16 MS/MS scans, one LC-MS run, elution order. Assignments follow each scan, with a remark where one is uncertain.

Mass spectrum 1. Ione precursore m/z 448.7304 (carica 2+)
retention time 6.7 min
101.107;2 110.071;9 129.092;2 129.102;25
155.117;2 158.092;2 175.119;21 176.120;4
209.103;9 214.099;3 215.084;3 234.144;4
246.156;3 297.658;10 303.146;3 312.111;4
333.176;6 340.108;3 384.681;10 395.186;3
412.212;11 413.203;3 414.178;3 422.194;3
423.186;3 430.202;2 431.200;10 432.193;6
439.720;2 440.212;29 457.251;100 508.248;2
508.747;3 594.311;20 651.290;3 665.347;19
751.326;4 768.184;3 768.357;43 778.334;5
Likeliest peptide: KCAHPNAR - very strong
Monoisotopic mass: 895.4447 Da
Precursor error: +1.8 ppm
Explained intensity: 80%
Bonds covered: 6 of 7
Organism: Akkermansia muciniphila
Assigned peaks:
- 101.107: a1
- 110.071: immonium H
- 158.092: y1-NH3
- 175.119: y1
- 176.120: y1 iso1
- 209.103: AH internal
- 214.099: b2-H2O
- 215.084: b2-NH3
- 246.156: y2
- 297.658: y5(2+)
- 303.146: b3
- 312.111: CAH internal
- 333.176: y6(2+)
- 384.681: y7(2+)
- 412.212: a4
- 422.194: b4-H2O
- 439.720: prec-H2O(2+)
- 440.212: b4
- 457.251: y4
- 594.311: y5
- 665.347: y6
- 751.326: y7-NH3
- 768.357: y7

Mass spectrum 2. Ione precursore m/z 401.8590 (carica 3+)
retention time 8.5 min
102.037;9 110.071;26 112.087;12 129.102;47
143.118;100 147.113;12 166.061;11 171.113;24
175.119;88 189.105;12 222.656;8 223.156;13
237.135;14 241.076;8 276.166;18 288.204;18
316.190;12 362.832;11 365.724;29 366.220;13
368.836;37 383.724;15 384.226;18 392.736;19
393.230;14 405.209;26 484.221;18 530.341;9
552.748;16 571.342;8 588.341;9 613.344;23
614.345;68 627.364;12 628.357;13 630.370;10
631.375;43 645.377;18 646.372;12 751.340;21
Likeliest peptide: VHCICDKETR - very strong
Monoisotopic mass: 1202.5536 Da
Precursor error: +1.3 ppm
Explained intensity: 31%
Bonds covered: 6 of 9
Organism: Akkermansia muciniphila
Assigned peaks:
- 110.071: immonium H
- 112.087: immonium R-NH3
- 175.119: y1
- 237.135: b2
- 276.166: y2
- 368.836: y9(3+)
- 405.209: y3
- 484.221: y8(2+)
- 552.748: y9(2+)
- 751.340: y6

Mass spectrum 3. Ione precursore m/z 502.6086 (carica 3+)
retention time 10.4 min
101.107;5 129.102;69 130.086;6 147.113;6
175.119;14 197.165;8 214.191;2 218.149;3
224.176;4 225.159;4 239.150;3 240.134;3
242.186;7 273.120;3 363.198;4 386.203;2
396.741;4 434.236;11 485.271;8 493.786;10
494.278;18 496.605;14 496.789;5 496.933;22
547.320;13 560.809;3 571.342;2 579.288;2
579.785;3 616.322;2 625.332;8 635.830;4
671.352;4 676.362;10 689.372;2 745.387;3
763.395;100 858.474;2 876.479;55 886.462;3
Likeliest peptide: QKEQAEYRAALAK - very strong
Monoisotopic mass: 1504.7998 Da
Precursor error: +2.8 ppm
Explained intensity: 37%
Bonds covered: 6 of 12
Organism: Akkermansia muciniphila
Assigned peaks:
- 101.107: immonium K
- 129.102: y1-H2O
- 130.086: y1-NH3
- 147.113: y1
- 218.149: y2
- 239.150: b2-H2O
- 240.134: b2-NH3
- 386.203: b3
- 396.741: y7(2+)
- 496.605: prec-H2O(3+)
- 496.933: prec-NH3(3+)
- 560.809: y10(2+)
- 579.288: b10-H2O(2+)
- 579.785: b10-NH3(2+)
- 616.322: y11-H2O(2+)
- 625.332: y11(2+)
- 635.830: b11-H2O(2+)
- 671.352: b12-H2O(2+)
- 689.372: y12(2+)
Another precursor seems to contribute: KLSEIASTR, charge 2, m/z 502.79; its peaks: y1 175.119, b2 242.186, y3 363.198, y4 434.236, y5 547.320, b5 571.342, y6 676.362, y7 763.395, y8 876.479

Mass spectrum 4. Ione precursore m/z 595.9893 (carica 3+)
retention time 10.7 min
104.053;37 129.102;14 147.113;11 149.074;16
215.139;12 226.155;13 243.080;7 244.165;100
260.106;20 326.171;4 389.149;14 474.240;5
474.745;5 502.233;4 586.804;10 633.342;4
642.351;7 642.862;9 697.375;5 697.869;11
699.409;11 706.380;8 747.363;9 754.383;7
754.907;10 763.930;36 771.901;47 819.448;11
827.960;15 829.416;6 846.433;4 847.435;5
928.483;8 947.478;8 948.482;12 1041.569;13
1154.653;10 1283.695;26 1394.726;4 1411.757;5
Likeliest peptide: MQEIIVREGKKDDPK - strong
Monoisotopic mass: 1784.9455 Da
Precursor error: +0.3 ppm
Explained intensity: 63%
Bonds covered: 6 of 14
Organism: Akkermansia muciniphila
Assigned peaks:
- 104.053: immonium M
- 129.102: y1-H2O
- 147.113: y1
- 226.155: y2-H2O
- 243.080: b2-NH3
- 244.165: y2
- 260.106: b2
- 389.149: b3
- 474.240: a4
- 502.233: b4
- 642.862: y11(2+)
- 699.409: y12(2+)
- 763.930: y13(2+)
- 771.901: b13(2+)
- 819.448: y14-NH3(2+)
- 827.960: y14(2+)

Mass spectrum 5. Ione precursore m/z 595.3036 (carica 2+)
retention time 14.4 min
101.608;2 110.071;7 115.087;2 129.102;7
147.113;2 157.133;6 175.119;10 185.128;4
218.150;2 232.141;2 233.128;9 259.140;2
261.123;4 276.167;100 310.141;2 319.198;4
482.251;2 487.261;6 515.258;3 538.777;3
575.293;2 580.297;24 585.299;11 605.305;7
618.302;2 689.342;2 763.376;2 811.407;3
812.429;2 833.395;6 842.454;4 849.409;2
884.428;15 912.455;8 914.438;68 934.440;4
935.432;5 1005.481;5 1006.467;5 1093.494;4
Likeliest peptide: AIATGSAMPGASR - strong
Monoisotopic mass: 1188.5921 Da
Precursor error: +0.5 ppm
Explained intensity: 13%
Bonds covered: 7 of 12
Organism: Akkermansia muciniphila
Assigned peaks:
- 157.133: a2
- 175.119: y1
- 185.128: b2
- 487.261: y5
- 618.302: y6
- 689.342: y7
- 833.395: y9
- 934.440: y10
- 1005.481: y11

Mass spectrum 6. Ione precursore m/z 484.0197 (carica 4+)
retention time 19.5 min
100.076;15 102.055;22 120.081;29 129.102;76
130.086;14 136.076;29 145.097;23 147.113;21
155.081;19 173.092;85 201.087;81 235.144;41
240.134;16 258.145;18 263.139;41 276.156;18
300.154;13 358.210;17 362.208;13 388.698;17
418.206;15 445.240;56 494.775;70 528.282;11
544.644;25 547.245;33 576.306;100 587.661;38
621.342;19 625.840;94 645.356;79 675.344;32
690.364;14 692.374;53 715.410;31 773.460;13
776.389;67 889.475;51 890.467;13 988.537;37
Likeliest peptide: ATEFRINVTQKPSGVSAK - strong
Monoisotopic mass: 1932.0429 Da
Precursor error: +3.5 ppm
Explained intensity: 34%
Bonds covered: 5 of 17
Organism: Akkermansia muciniphila
Assigned peaks:
- 102.055: immonium E
- 120.081: immonium F
- 129.102: y1-H2O
- 130.086: y1-NH3
- 145.097: a2
- 147.113: y1
- 155.081: b2-H2O
- 173.092: b2
- 240.134: VSA-H2O internal
- 258.145: VSA internal
- 358.210: TQK internal
- 544.644: y15(3+)
- 587.661: y16(3+)
- 621.342: y17(3+)
- 645.356: y7
Another precursor seems to contribute: AEVYVLTKEEGGR, charge 3, m/z 484.26; its peaks: b2 201.087, b3 300.154, y4 418.206, y5 547.245, y6 675.344, y7 776.389, y8 889.475, y9 988.537

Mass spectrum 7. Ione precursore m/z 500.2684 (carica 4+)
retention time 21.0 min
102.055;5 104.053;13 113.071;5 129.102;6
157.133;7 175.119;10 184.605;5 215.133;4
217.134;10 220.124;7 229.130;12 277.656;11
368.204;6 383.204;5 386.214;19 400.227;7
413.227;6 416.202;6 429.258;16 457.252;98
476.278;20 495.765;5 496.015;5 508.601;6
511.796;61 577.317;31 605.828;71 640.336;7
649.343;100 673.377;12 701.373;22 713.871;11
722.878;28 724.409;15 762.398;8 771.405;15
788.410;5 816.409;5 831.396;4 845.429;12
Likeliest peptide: RQTAPFSGMAARPNLPQR - very strong
Monoisotopic mass: 1997.0377 Da
Precursor error: +3.4 ppm
Explained intensity: 91%
Bonds covered: 11 of 17
Organism: Akkermansia muciniphila
Assigned peaks:
- 104.053: immonium M
- 175.119: y1
- 184.605: b3-H2O(2+)
- 220.124: b4-H2O(2+)
- 229.130: b4(2+)
- 277.656: b5(2+)
- 368.204: b3-H2O
- 383.204: y3-NH3
- 386.214: b3
- 400.227: y3
- 429.258: a4
- 457.252: b4
- 476.278: y8(2+)
- 495.765: prec-H2O(4+)
- 496.015: prec-NH3(4+)
- 511.796: y9(2+)
- 577.317: y10(2+)
- 605.828: y11(2+)
- 640.336: y12-H2O(2+)
- 649.343: y12(2+)
- 673.377: a6
- 701.373: b6
- 713.871: y13-H2O(2+)
- 722.878: y13(2+)
- 724.409: y6
- 762.398: y14-H2O(2+)
- 771.405: y14(2+)
- 788.410: b7
- 845.429: b8

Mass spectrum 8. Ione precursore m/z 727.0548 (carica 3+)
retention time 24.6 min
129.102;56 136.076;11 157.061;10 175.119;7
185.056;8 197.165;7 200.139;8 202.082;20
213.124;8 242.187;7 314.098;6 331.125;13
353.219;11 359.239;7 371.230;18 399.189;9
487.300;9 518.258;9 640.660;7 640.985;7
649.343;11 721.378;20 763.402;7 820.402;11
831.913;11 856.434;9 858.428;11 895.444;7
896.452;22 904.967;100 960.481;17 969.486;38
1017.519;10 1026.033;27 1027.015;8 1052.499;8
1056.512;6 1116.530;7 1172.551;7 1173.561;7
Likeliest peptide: KLEPWIDNMRKHINQEK - strong
Monoisotopic mass: 2178.1368 Da
Precursor error: +2.6 ppm
Explained intensity: 62%
Bonds covered: 7 of 16
Organism: Akkermansia muciniphila
Assigned peaks:
- 129.102: y1-H2O
- 242.187: b2
- 353.219: b3-H2O
- 371.230: b3
- 518.258: y4
- 649.343: y10(2+)
- 721.378: prec-NH3(3+)
- 763.402: y12(2+)
- 856.434: y13(2+)
- 896.452: y14-NH3(2+)
- 904.967: y14(2+)
- 960.481: y15-H2O(2+)
- 969.486: y15(2+)
- 1017.519: y16-NH3(2+)
- 1026.033: y16(2+)

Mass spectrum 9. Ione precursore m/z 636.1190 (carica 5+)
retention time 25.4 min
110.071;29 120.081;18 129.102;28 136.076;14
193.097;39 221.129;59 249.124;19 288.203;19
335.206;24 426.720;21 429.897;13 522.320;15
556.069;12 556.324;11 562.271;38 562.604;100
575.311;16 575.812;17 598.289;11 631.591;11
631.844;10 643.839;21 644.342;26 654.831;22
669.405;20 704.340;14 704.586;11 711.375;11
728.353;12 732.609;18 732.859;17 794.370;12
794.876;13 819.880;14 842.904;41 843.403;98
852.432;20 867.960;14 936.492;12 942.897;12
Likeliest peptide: AKFVPKGGPDGGDGGDGGSVILEVDPHTNDLR - weak
Assigned peaks:
- 110.071: immonium H
- 120.081: immonium F
- 288.203: y2
- 426.720: y7(2+)
- 598.289: y10(2+)
- 654.831: y11(2+)
- 711.375: y12(2+)
- 728.353: b16(2+)
- 819.880: b19-H2O(2+)
- 852.432: y7

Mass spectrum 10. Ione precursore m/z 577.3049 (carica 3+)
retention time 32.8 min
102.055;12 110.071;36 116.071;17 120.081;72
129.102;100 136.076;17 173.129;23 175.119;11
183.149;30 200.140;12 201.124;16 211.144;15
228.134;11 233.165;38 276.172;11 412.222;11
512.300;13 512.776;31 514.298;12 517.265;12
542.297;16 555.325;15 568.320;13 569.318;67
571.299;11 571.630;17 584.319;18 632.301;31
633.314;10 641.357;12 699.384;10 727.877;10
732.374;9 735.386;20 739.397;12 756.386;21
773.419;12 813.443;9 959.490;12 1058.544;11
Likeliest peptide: FLPDKAVDLVDEAAAR - strong
Monoisotopic mass: 1728.9046 Da
Precursor error: -6.8 ppm
Explained intensity: 33%
Bonds covered: 6 of 15
Organism: Akkermansia muciniphila
Assigned peaks:
- 102.055: immonium E
- 120.081: immonium F
- 175.119: y1
- 233.165: a2
- 412.222: PDKA internal
- 517.265: y5
- 571.299: prec-H2O(3+)
- 571.630: prec-NH3(3+)
- 584.319: b5-NH3
- 632.301: y6
- 735.386: y14(2+)
- 959.490: y9
- 1058.544: y10

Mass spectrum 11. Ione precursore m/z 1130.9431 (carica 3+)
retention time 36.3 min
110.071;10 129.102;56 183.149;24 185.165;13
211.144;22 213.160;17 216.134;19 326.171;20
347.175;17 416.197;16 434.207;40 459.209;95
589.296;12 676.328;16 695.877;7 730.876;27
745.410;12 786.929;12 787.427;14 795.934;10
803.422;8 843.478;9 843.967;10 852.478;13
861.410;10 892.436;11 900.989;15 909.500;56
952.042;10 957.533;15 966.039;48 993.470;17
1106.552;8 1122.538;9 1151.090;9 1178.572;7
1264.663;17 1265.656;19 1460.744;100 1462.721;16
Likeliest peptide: LVLTGADKHNLNNVTLNIPVGTLTCISGPSGSGK - strong
Monoisotopic mass: 3389.7977 Da
Precursor error: +2.9 ppm
Explained intensity: 63%
Bonds covered: 11 of 33
Organism: Akkermansia muciniphila
Assigned peaks:
- 110.071: immonium H
- 129.102: y1-H2O
- 183.149: IP-CO internal
- 185.165: a2
- 211.144: IP internal
- 213.160: b2
- 589.296: y7
- 676.328: y8
- 695.877: b13(2+)
- 730.876: y16(2+)
- 745.410: b14(2+)
- 786.929: b15-H2O(2+)
- 787.427: b15-H2O(2+) iso1
- 795.934: b15(2+)
- 843.478: b16-H2O(2+)
- 843.967: b16-NH3(2+)
- 852.478: b16(2+)
- 900.989: y19(2+)
- 909.500: b17(2+)
- 957.533: b18-NH3(2+)
- 966.039: b18(2+)
- 993.470: y11
- 1106.552: y12
- 1460.744: y16

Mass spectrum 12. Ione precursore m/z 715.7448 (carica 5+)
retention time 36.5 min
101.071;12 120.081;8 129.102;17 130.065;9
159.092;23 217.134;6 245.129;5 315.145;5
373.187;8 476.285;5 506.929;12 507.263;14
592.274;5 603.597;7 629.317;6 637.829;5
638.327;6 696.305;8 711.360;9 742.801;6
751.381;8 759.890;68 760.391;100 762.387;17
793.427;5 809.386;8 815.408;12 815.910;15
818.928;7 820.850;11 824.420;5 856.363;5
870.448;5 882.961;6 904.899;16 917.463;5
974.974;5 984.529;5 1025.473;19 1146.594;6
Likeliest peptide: AGHTEATIDLVRMAGLQPAGVCCEIMKEDGTMAR - weak
Assigned peaks:
- 101.071: a2
- 762.387: b15(2+)
- 818.928: b16(2+)
- 882.961: b17(2+)
Another precursor seems to contribute: FKDSMSITDWQPFQYLEQHGSKGK, charge 4, m/z 715.10; its peaks: y5 476.285, b6 696.305, b7 809.386, y8 870.448, y10 1146.594

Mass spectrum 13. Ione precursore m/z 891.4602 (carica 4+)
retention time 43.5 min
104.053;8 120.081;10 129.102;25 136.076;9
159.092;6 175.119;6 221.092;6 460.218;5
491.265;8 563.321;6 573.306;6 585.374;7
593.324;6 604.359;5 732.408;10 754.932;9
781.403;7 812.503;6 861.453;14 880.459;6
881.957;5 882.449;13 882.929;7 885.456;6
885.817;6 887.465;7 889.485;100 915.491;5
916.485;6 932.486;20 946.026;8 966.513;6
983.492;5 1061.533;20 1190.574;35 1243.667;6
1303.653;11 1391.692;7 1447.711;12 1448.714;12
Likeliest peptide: LNTPLDLSADEGMSDLIPGDNRTPLDVQPIISR - weak
Assigned peaks:
- 104.053: immonium M
- 175.119: y1
- 585.374: y5
- 593.324: y16(3+)
- 754.932: y13(2+)
- 812.503: y7
- 889.485: y16(2+)
- 946.026: y17(2+)

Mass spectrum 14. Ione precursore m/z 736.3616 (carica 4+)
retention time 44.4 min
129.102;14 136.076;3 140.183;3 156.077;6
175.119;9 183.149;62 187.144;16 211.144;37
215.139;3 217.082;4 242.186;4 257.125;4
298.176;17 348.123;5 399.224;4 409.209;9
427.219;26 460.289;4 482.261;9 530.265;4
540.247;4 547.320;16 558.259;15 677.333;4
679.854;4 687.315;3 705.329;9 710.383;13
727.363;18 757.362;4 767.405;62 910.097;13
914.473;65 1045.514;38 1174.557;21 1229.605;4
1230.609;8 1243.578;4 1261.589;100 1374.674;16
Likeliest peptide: TIDEWAREITDVYSSTYGHWTQKR - weak
Assigned peaks:
- 136.076: immonium Y
- 175.119: y1
- 187.144: a2
- 215.139: b2
- 757.362: y12(2+)
- 910.097: y22(3+)

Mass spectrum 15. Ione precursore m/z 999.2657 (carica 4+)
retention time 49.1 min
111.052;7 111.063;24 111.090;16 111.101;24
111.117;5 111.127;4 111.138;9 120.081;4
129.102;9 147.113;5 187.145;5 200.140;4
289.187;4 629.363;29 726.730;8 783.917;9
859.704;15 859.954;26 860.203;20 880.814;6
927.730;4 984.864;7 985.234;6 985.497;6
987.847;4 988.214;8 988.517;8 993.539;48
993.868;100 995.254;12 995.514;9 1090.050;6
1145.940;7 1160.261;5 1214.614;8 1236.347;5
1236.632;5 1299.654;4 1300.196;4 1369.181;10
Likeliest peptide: TQLTDPRAVYEALGWDVRQIDGHDIRAIESAVEAAK - weak
Assigned peaks:
- 129.102: y1-H2O
- 147.113: y1
- 200.140: y2-H2O
- 289.187: y3
- 629.363: y12(2+)
- 726.730: y20(3+)
- 783.917: y15(2+)
- 988.517: y10
- 1145.940: y31(3+)
- 1214.614: b21(2+)
- 1369.181: b24(2+)

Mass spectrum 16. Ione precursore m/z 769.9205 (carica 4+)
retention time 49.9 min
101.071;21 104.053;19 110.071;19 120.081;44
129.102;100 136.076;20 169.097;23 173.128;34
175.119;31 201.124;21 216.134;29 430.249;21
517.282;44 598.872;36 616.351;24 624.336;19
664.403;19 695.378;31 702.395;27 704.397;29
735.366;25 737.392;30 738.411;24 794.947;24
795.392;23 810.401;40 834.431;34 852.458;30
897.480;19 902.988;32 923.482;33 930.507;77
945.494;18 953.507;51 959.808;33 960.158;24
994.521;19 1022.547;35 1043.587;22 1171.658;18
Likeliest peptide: RLGIDFLDLQTTDNFMPPLRALFARR - strong
Monoisotopic mass: 3075.6440 Da
Precursor error: +2.9 ppm
Explained intensity: 37%
Bonds covered: 10 of 25
Organism: Akkermansia muciniphila
Assigned peaks:
- 101.071: immonium Q
- 104.053: immonium M
- 120.081: immonium F
- 175.119: y1
- 598.872: y10(2+)
- 664.403: y11(2+)
- 702.395: b6
- 794.947: y13(2+)
- 852.458: y14(2+)
- 902.988: y15(2+)
- 930.507: b8
- 953.507: y16(2+)
- 1043.587: b9
- 1171.658: b10

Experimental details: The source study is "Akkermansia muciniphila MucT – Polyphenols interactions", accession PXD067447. Species: Akkermansia muciniphila ATCC BAA-835. Conditions of this sample: strain: MucT (ATCC BAA-835); material: cells; medium: basal medium; treatment: vehicle control; time: 21 h. Digestion was done with trypsin. Fragmentation: HCD; instrument: Orbitrap Exploris 480.